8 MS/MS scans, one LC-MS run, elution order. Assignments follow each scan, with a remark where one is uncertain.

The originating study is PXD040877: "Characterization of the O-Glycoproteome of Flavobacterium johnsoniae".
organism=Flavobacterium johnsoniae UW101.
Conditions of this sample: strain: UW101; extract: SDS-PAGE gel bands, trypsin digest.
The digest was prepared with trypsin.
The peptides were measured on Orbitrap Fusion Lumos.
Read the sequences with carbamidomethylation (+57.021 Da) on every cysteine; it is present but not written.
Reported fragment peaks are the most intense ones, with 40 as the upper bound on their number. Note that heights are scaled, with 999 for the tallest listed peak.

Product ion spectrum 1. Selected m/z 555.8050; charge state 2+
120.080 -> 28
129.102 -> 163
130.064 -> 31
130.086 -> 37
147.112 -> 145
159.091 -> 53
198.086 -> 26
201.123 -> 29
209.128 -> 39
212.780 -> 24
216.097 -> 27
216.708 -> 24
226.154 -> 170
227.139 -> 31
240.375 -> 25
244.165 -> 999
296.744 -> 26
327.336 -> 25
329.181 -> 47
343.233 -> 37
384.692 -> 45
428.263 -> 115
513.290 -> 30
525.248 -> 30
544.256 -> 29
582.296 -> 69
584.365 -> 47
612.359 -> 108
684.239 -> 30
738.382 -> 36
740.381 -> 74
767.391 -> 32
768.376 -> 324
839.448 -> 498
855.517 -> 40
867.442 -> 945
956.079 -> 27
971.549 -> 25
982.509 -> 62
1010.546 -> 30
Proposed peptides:
* (+26.02)-NDGRIWVPK	fairly confident
PTMs: an acetaldehyde adduct on the N-terminus; Precursor neutral mass: 1109.595 Da
Identified fragments:
120.080 -> 28 "none"
129.102 -> 163 "y1-18"
130.064 -> 31 "none"
130.086 -> 37 "y1-17"
147.112 -> 145 "y1"
159.091 -> 53 "imm(W)"
198.086 -> 26 "none"
201.123 -> 29 "none"
209.128 -> 39 "none"
212.780 -> 24 "none"
216.097 -> 27 "none"
216.708 -> 24 "none"
226.154 -> 170 "y2-18"
227.139 -> 31 "y2-17"
240.375 -> 25 "none"
244.165 -> 999 "y2"
296.744 -> 26 "none"
327.336 -> 25 "none"
329.181 -> 47 "none"
343.233 -> 37 "y3"
384.692 -> 45 "b6(2+)"
428.263 -> 115 "y7(2+)"
513.290 -> 30 "int GRIW"
525.248 -> 30 "none"
544.256 -> 29 "none"
582.296 -> 69 "b5"
584.365 -> 47 "none"
612.359 -> 108 "none"
684.239 -> 30 "none"
738.382 -> 36 "none"
740.381 -> 74 "a6"
767.391 -> 32 "none"
768.376 -> 324 "b6"
839.448 -> 498 "a7"
855.517 -> 40 "y7"
867.442 -> 945 "b7"
956.079 -> 27 "none"
971.549 -> 25 "none"
982.509 -> 62 "none"
1010.546 -> 30 "none"

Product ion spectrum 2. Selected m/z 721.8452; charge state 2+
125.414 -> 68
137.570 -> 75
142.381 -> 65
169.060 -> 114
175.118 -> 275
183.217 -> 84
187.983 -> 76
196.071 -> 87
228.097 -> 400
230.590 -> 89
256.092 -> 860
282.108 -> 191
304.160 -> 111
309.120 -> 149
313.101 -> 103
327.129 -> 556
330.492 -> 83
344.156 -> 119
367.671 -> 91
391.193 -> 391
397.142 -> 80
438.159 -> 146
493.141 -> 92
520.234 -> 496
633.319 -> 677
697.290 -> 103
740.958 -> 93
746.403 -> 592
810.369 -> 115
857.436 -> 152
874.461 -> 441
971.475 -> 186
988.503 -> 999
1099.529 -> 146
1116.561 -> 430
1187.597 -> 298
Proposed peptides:
* (+26.02)-DNAQNQLLESER	leaning
Precursor neutral mass: 1441.676 Da
Identified fragments:
125.414 -> 68 "none"
137.570 -> 75 "none"
142.381 -> 65 "none"
169.060 -> 114 "none"
175.118 -> 275 "y1"
183.217 -> 84 "none"
187.983 -> 76 "none"
196.071 -> 87 "none"
228.097 -> 400 "a2"
230.590 -> 89 "none"
256.092 -> 860 "b2"
282.108 -> 191 "none"
304.160 -> 111 "y2"
309.120 -> 149 "b3-18"
313.101 -> 103 "none"
327.129 -> 556 "b3"
330.492 -> 83 "none"
344.156 -> 119 "none"
367.671 -> 91 "none"
391.193 -> 391 "y3"
397.142 -> 80 "none"
438.159 -> 146 "b4-17"
493.141 -> 92 "none"
520.234 -> 496 "y4"
633.319 -> 677 "y5"
697.290 -> 103 "b6"
740.958 -> 93 "none"
746.403 -> 592 "y6"
810.369 -> 115 "b7"
857.436 -> 152 "y7-17"
874.461 -> 441 "y7"
971.475 -> 186 "y8-17"
988.503 -> 999 "y8"
1099.529 -> 146 "y9-17"
1116.561 -> 430 "y9"
1187.597 -> 298 "y10"

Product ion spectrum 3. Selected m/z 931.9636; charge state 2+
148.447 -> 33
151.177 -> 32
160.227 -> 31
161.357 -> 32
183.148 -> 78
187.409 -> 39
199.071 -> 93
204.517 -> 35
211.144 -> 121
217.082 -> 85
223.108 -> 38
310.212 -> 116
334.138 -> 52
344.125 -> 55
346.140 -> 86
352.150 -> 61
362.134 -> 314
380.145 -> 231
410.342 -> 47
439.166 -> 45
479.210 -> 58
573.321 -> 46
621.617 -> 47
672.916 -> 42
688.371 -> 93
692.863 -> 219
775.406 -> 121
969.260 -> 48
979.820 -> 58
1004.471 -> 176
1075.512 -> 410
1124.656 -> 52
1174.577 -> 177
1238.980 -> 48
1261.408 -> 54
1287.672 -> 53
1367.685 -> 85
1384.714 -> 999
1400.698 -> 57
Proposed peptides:
* (+42.01)-SSYVPLVANDSAENKAR	leaning
Precursor neutral mass: 1861.913 Da
Identified fragments:
148.447 -> 33 "none"
151.177 -> 32 "none"
160.227 -> 31 "none"
161.357 -> 32 "none"
183.148 -> 78 "int PL-28"
187.409 -> 39 "none"
199.071 -> 93 "b2-18"
204.517 -> 35 "none"
211.144 -> 121 "int PL"
217.082 -> 85 "b2"
223.108 -> 38 "none"
310.212 -> 116 "int VPL"
334.138 -> 52 "none"
344.125 -> 55 "none"
346.140 -> 86 "none"
352.150 -> 61 "a3"
362.134 -> 314 "b3-18"
380.145 -> 231 "b3"
410.342 -> 47 "none"
439.166 -> 45 "none"
479.210 -> 58 "b4"
573.321 -> 46 "none"
621.617 -> 47 "none"
672.916 -> 42 "none"
688.371 -> 93 "y6"
692.863 -> 219 "y13(2+)"
775.406 -> 121 "y7"
969.260 -> 48 "none"
979.820 -> 58 "none"
1004.471 -> 176 "y9"
1075.512 -> 410 "y10"
1124.656 -> 52 "none"
1174.577 -> 177 "y11"
1238.980 -> 48 "none"
1261.408 -> 54 "none"
1287.672 -> 53 "y12"
1367.685 -> 85 "y13-17"
1384.714 -> 999 "y13"
1400.698 -> 57 "none"

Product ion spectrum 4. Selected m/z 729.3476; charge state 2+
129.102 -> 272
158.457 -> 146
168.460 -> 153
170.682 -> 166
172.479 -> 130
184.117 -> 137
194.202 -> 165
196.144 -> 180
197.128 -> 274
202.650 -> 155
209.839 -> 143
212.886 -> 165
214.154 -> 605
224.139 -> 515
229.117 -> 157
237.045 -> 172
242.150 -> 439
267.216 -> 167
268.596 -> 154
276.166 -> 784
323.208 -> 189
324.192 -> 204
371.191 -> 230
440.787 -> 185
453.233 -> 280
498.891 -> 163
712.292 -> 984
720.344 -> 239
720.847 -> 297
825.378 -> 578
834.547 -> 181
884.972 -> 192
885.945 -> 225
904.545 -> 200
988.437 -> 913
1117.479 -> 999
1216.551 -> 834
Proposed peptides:
* QLVEYITGM(+31.99)DTR	fairly confident
PTMs: dioxidation on M9; From protein: Cell division protein FtsA (ftsA, A5FIX0); Taxon: Flavobacterium johnsoniae; Precursor neutral mass: 1456.681 Da
Identified fragments:
129.102 -> 272 "none"
158.457 -> 146 "none"
168.460 -> 153 "none"
170.682 -> 166 "none"
172.479 -> 130 "none"
184.117 -> 137 "none"
194.202 -> 165 "none"
196.144 -> 180 "none"
197.128 -> 274 "none"
202.650 -> 155 "none"
209.839 -> 143 "none"
212.886 -> 165 "none"
214.154 -> 605 "a2"
224.139 -> 515 "b2-18"
229.117 -> 157 "int VE"
237.045 -> 172 "none"
242.150 -> 439 "b2"
267.216 -> 167 "none"
268.596 -> 154 "none"
276.166 -> 784 "y2"
323.208 -> 189 "b3-18"
324.192 -> 204 "b3-17"
371.191 -> 230 "none"
440.787 -> 185 "none"
453.233 -> 280 "b4-17"
498.891 -> 163 "none"
712.292 -> 984 "y6"
720.344 -> 239 "parent-18(2+)"
720.847 -> 297 "parent-18(2+)+i"
825.378 -> 578 "y7"
834.547 -> 181 "none"
884.972 -> 192 "none"
885.945 -> 225 "none"
904.545 -> 200 "none"
988.437 -> 913 "y8"
1117.479 -> 999 "y9"
1216.551 -> 834 "y10"

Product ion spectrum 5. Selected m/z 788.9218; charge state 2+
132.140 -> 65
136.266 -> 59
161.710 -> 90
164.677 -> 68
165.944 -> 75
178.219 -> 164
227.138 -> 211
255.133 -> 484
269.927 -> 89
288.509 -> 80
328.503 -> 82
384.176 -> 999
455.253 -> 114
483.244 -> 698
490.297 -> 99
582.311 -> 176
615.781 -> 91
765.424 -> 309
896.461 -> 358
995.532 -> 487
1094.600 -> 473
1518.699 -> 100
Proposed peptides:
* (+26.02)-LDEVVVMGFASQKK	fairly confident
PTMs: an acetaldehyde adduct on the N-terminus; From protein: SusC-like TonB-dependent receptor (Fjoh_4814, A5FAF5); Taxon: Flavobacterium johnsoniae; Precursor neutral mass: 1575.829 Da
Identified fragments:
132.140 -> 65 "none"
136.266 -> 59 "none"
161.710 -> 90 "none"
164.677 -> 68 "none"
165.944 -> 75 "none"
178.219 -> 164 "none"
227.138 -> 211 "a2"
255.133 -> 484 "b2"
269.927 -> 89 "none"
288.509 -> 80 "none"
328.503 -> 82 "none"
384.176 -> 999 "b3"
455.253 -> 114 "none"
483.244 -> 698 "b4"
490.297 -> 99 "y4"
582.311 -> 176 "b5"
615.781 -> 91 "none"
765.424 -> 309 "y7"
896.461 -> 358 "y8"
995.532 -> 487 "y9"
1094.600 -> 473 "y10"
1518.699 -> 100 "none"

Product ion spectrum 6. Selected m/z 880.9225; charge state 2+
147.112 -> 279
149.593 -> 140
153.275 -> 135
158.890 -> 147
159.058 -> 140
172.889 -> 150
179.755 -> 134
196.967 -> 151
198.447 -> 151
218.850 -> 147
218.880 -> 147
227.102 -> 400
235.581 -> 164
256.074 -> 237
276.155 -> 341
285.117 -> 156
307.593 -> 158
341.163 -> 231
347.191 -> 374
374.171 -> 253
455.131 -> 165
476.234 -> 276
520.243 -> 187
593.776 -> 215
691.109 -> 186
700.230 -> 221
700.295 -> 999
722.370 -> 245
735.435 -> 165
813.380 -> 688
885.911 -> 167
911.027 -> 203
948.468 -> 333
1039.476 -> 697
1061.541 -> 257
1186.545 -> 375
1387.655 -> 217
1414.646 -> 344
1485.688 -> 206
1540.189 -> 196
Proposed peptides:
* M(+15.99)GPISTD(-18.01)LPEFVEAEK	tentative
* M(+15.99)GPIS(-18.01)TDLPEFVEAEK	doubtful
* M(+15.99)GPIST(-18.01)DLPEFVEAEK	doubtful
From protein: succinate dehydrogenase (Fjoh_0676, A5FM52); Taxon: Flavobacterium johnsoniae; Precursor neutral mass: 1759.830 Da
Identified fragments for the first candidate:
147.112 -> 279 "y1"
149.593 -> 140 "none"
153.275 -> 135 "none"
158.890 -> 147 "none"
159.058 -> 140 "none"
172.889 -> 150 "none"
179.755 -> 134 "none"
196.967 -> 151 "none"
198.447 -> 151 "none"
218.850 -> 147 "none"
218.880 -> 147 "none"
227.102 -> 400 "int PE"
235.581 -> 164 "none"
256.074 -> 237 "none"
276.155 -> 341 "y2"
285.117 -> 156 "none"
307.593 -> 158 "none"
341.163 -> 231 "none"
347.191 -> 374 "y3"
374.171 -> 253 "int PEF"
455.131 -> 165 "none"
476.234 -> 276 "y4"
520.243 -> 187 "none"
593.776 -> 215 "none"
691.109 -> 186 "none"
700.230 -> 221 "none"
700.295 -> 999 "b7"
722.370 -> 245 "y6"
735.435 -> 165 "none"
813.380 -> 688 "b8"
885.911 -> 167 "none"
911.027 -> 203 "none"
948.468 -> 333 "y8"
1039.476 -> 697 "b10"
1061.541 -> 257 "y9"
1186.545 -> 375 "b11"
1387.655 -> 217 "none"
1414.646 -> 344 "b13"
1485.688 -> 206 "b14"
1540.189 -> 196 "none"

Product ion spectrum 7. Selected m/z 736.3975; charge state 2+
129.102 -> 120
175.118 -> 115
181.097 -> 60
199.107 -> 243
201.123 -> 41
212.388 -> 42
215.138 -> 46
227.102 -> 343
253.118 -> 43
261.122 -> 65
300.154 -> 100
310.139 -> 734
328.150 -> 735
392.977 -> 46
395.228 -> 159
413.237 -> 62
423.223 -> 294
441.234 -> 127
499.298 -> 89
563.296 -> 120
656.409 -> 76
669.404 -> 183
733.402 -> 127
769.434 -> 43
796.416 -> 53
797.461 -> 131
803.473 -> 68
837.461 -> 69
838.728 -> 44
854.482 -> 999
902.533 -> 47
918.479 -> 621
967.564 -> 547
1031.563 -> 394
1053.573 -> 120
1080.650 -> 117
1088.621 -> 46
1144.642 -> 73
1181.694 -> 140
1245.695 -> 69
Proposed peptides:
* (+26.02)-EATIIGQGIGM(+15.99)ALR	fairly confident
PTMs: an acetaldehyde adduct on the N-terminus and oxidation on M11; From protein: 3-methyl-2-oxobutanoate dehydrogenase (2-methylpropanoyl-transferring) (Fjoh_4512, A5FBA2); Taxon: Flavobacterium johnsoniae; Precursor neutral mass: 1470.780 Da
Identified fragments:
129.102 -> 120 "none"
175.118 -> 115 "y1"
181.097 -> 60 "none"
199.107 -> 243 "a2"
201.123 -> 41 "none"
212.388 -> 42 "none"
215.138 -> 46 "int TI"
227.102 -> 343 "b2"
253.118 -> 43 "none"
261.122 -> 65 "none"
300.154 -> 100 "a3"
310.139 -> 734 "b3-18"
328.150 -> 735 "b3"
392.977 -> 46 "none"
395.228 -> 159 "none"
413.237 -> 62 "a4"
423.223 -> 294 "b4-18"
441.234 -> 127 "b4"
499.298 -> 89 "y5-64"
563.296 -> 120 "y5"
656.409 -> 76 "none"
669.404 -> 183 "y7-64"
733.402 -> 127 "y7"
769.434 -> 43 "none"
796.416 -> 53 "b8"
797.461 -> 131 "y8-64"
803.473 -> 68 "none"
837.461 -> 69 "none"
838.728 -> 44 "none"
854.482 -> 999 "y9-64"
902.533 -> 47 "none"
918.479 -> 621 "y9"
967.564 -> 547 "y10-64"
1031.563 -> 394 "y10"
1053.573 -> 120 "none"
1080.650 -> 117 "y11-64"
1088.621 -> 46 "none"
1144.642 -> 73 "y11"
1181.694 -> 140 "y12-64"
1245.695 -> 69 "y12"

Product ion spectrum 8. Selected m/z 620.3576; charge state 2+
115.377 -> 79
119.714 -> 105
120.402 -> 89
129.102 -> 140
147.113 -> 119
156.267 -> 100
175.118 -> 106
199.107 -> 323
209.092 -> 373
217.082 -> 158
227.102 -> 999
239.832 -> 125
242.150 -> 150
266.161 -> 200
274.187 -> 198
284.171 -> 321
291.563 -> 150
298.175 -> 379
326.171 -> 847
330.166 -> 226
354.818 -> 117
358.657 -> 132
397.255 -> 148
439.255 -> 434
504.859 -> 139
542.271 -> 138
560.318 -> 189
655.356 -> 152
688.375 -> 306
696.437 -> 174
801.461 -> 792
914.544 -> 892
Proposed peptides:
* (+27.99)-TPVLLQYLHK	fairly confident
PTMs: formylation on the N-terminus; From protein: Hemerythrin HHE cation binding domain protein (Fjoh_4057, A5FCK3); Taxon: Flavobacterium johnsoniae; Precursor neutral mass: 1238.701 Da
Identified fragments:
115.377 -> 79 "none"
119.714 -> 105 "none"
120.402 -> 89 "none"
129.102 -> 140 "y1-18"
147.113 -> 119 "y1"
156.267 -> 100 "none"
175.118 -> 106 "none"
199.107 -> 323 "a2"
209.092 -> 373 "b2-18"
217.082 -> 158 "none"
227.102 -> 999 "b2"
239.832 -> 125 "none"
242.150 -> 150 "int LQ"
266.161 -> 200 "y2-18"
274.187 -> 198 "none"
284.171 -> 321 "y2"
291.563 -> 150 "none"
298.175 -> 379 "a3"
326.171 -> 847 "b3"
330.166 -> 226 "none"
354.818 -> 117 "none"
358.657 -> 132 "none"
397.255 -> 148 "y3"
439.255 -> 434 "b4"
504.859 -> 139 "none"
542.271 -> 138 "int QYLH"
560.318 -> 189 "y4"
655.356 -> 152 "none"
688.375 -> 306 "y5"
696.437 -> 174 "none"
801.461 -> 792 "y6"
914.544 -> 892 "y7"